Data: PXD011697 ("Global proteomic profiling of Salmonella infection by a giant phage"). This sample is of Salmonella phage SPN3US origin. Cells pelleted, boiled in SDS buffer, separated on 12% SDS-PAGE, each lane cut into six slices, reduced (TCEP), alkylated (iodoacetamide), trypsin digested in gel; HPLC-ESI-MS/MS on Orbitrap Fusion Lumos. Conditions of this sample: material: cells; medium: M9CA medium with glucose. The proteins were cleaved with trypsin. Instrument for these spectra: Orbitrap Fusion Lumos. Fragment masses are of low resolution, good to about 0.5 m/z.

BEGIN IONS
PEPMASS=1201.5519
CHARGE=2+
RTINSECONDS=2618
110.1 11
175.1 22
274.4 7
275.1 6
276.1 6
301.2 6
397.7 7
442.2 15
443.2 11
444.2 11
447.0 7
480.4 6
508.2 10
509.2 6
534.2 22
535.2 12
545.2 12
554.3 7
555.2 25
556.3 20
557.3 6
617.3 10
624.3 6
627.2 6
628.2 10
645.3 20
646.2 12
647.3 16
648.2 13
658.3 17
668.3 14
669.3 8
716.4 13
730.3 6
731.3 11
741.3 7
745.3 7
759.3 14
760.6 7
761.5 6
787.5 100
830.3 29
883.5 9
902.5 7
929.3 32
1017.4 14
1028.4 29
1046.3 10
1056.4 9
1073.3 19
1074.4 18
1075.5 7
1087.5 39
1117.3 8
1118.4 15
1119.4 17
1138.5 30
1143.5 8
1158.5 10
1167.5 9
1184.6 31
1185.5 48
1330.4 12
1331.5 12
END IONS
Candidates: {"KLEHHAQNDPDAYGYSGALC(cam)R": 0.90}
Molecular formula: C102H152N32O34S
Precursor mass error: +1.0 ppm
Share of listed intensity explained: 21%
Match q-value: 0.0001
Explained peaks: 110.1 (imm H) | 175.1 (y1) | 480.4 (a4) | 508.2 (b4) | 617.3 (a5) | 627.2 (b5-H2O) | 628.2 (b5-NH3) | 645.3 (b5) | 716.4 (b6) | 760.6 (b13++) | 883.5 (y8) | 1028.4 (y9-H2O) | 1046.3 (y9) | 1056.4 (b9-NH3) | 1073.3 (b9) | 1117.3 (y10)